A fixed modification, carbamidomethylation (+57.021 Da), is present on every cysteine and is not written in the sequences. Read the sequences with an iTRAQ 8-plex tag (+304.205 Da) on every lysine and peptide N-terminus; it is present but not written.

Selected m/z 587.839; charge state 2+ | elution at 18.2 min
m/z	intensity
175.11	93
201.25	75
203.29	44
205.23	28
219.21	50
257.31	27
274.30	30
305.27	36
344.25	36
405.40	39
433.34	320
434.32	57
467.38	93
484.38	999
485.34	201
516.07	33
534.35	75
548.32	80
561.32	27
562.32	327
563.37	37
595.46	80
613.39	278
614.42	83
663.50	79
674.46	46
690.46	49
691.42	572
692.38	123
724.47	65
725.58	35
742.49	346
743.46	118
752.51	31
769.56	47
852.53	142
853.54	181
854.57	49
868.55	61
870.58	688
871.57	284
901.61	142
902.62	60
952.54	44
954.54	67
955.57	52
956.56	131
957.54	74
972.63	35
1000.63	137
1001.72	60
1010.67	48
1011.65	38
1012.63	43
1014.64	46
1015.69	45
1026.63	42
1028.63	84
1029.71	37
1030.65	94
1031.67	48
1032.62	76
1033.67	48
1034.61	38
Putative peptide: QEEPLVR [0.98]
Mods: only the fixed ones; Formula: C44[13C]7H87N14[15N]O16; Order not shown by the fragments: P4-L5
Annotation: y1 = 175.11, y2 = 274.30, y4 = 484.38, y5 = 613.39, y6 = 742.49, b1 = 433.34, b2 = 562.32, b3 = 691.42, b5 = 901.61, b6 = 1000.63, y2-NH3 = 257.31, y4-NH3 = 467.38, y5-H2O = 595.46, y6-H2O = 724.47, b3-NH3 = 674.46, a1 = 405.40, a2 = 534.35, a3 = 663.50, a6 = 972.63, b1 iso1 = 434.32, y4 iso1 = 485.34, b2 iso1 = 563.37, y5 iso1 = 614.42, b3 iso1 = 692.38, y6-H2O iso1 = 725.58, y6 iso1 = 743.46, b5 iso1 = 902.62, b6 iso1 = 1001.72

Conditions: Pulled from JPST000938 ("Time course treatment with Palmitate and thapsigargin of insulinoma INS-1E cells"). The sample was sourced from Rattus rattus. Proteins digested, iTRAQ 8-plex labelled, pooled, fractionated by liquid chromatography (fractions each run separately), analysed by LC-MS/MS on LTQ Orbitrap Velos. Protein digestion was performed with trypsin. Instrument = LTQ Orbitrap Velos; fragmentation = CID. Fragment m/z values are accurate only to about 0.5.